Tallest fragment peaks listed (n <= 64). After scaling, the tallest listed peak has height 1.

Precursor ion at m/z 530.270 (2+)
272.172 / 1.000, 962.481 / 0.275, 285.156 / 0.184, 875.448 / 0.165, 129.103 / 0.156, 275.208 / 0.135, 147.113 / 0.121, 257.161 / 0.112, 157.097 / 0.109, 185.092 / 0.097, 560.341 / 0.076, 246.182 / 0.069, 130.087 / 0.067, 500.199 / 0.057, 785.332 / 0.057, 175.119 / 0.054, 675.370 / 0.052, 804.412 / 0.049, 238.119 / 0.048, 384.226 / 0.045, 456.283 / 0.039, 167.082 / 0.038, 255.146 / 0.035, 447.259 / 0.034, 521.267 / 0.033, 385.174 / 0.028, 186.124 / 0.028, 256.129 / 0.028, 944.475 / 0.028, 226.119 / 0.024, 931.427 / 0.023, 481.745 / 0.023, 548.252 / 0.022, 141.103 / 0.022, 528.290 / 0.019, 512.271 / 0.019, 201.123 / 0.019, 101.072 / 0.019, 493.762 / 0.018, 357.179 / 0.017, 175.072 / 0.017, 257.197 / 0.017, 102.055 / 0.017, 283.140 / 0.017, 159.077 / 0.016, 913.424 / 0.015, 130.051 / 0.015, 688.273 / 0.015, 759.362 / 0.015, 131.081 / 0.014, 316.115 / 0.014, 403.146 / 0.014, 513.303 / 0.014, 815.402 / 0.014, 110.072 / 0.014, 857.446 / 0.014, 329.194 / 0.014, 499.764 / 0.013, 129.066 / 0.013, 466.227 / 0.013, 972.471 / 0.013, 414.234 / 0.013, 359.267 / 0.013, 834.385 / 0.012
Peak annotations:
| m/z | ion |
|---|---|
| 962.48 | y9 |
| 875.45 | y8 |
| 129.10 | y1-18 |
| 275.21 | y2 |
| 147.11 | y1 |
| 157.10 | a2 |
| 185.09 | b2 |
| 560.34 | y5 |
| 130.09 | y1-17 |
| 500.20 | b5 |
| 785.33 | b8 |
| 675.37 | y6 |
| 804.41 | y7 |
| 238.12 | b3-18 |
| 167.08 | b2-18 |
| 447.26 | y4 |
| 521.27 | parent-18^2 |
| 385.17 | b4 |
| 256.13 | b3 |
| 944.48 | y9-18 |
| 481.75 | y9^2 |
| 357.18 | a4 |
| 257.20 | y2-18 |
| 102.06 | immonium E |
| 159.08 | internal SA |
| 913.42 | b9 |
| 131.08 | internal SA-28 |
| 316.12 | internal AED |
| 403.15 | internal SAED |
| 414.23 | internal LGDK |
Peptide: PSAEDLGDKK - 99%
Modifications: none | Chemical formula: C44H74N12O18 | Explained intensity: 48% | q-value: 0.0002 | Protein: Small ubiquitin-related modifier 1 (SUMO1, Q8QGH2) | Observed mass: 1058.525 Da | Residues the ladder does not order: G7-D8

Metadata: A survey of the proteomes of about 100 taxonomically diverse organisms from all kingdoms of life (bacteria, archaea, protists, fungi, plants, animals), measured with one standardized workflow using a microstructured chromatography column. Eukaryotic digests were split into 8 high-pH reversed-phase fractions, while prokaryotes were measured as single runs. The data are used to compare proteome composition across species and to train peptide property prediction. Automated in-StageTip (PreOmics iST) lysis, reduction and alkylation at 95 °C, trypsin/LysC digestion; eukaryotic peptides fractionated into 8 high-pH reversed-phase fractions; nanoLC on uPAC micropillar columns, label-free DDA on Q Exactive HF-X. Conditions of this sample: organism: Gallus gallus; fraction: high-pH fraction 7. Peptides were produced with trypsin as the protease. Precursors were fragmented using HCD.